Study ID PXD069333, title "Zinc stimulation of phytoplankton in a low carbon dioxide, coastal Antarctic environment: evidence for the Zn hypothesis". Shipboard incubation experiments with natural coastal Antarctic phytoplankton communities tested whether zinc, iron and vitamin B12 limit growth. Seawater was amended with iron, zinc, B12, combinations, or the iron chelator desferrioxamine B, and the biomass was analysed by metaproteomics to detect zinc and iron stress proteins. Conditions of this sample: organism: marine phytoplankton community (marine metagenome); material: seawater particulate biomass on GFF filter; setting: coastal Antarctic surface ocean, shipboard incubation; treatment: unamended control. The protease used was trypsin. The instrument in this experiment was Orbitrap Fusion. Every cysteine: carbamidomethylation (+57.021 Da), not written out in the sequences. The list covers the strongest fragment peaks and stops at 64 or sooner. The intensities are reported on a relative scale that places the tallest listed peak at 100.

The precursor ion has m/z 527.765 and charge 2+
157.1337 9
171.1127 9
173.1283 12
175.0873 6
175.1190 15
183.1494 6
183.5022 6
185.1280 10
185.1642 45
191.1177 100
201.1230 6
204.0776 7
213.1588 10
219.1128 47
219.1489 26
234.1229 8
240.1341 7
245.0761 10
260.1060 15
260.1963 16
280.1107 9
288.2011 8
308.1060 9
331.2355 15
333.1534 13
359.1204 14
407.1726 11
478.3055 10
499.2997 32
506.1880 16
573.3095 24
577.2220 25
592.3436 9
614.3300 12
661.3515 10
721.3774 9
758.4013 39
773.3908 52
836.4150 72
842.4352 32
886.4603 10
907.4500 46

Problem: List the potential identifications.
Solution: FADENFAIK (99%)

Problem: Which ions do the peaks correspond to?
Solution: 157.13 (int AI-CO); 185.13 (int AI); 191.12 (a2); 219.11 (b2); 245.08 (int DE); 260.20 (y2); 331.24 (y3); 333.15 (int NFA); 359.12 (int DEN); 478.31 (y4); 506.19 (int DENF); 577.22 (b5); 592.34 (y5); 721.38 (y6); 836.42 (y7); 907.45 (y8)

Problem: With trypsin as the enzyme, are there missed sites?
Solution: It has none.

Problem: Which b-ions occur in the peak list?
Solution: b2 and b5.

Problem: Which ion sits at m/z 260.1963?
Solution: m/z 260.1963, ion y2, the last 2 residues (IK), charge 1+.

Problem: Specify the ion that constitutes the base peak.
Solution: The peak at m/z 191.1177 is assigned to a2, which represents the first 2 residues (FA), charge 1+, minus CO.